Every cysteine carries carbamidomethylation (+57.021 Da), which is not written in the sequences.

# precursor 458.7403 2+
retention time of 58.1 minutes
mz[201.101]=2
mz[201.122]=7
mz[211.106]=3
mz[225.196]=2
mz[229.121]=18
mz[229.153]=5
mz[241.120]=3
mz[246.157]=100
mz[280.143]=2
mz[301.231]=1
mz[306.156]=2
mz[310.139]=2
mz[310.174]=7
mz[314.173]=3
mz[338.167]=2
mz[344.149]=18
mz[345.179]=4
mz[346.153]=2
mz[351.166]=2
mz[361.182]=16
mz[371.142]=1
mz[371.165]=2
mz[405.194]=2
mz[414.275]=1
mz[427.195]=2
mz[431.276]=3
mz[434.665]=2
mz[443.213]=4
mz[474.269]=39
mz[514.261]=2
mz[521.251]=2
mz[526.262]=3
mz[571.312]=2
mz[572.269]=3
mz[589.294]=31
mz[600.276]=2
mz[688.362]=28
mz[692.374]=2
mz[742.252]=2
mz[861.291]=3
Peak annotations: a2 = 201.122, b2-H2O = 211.106, b2 = 229.121, y2 = 246.157, b3-H2O = 310.174, int. VVD = 314.173, y3 = 361.182, b4 = 443.213, y4 = 474.269, y5-NH3 = 572.269, y5 = 589.294, y6 = 688.362
First choice: EVVDIDAR, confident, 99%
PTMs: none
Molecular formula: C38H65N11O15
Mass error: -0.1 ppm
Explained intensity: 77%
Cleavages seen: 5 of 7
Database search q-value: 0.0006
Precursor neutral mass: 915.466 Da

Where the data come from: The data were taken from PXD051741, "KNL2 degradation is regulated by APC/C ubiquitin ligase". The sample was taken from Arabidopsis thaliana. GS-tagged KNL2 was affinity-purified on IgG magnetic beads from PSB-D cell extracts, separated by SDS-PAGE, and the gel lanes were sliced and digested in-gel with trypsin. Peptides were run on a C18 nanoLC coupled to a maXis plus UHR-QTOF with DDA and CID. Enzyme: trypsin. Instrument of acquisition: maXis.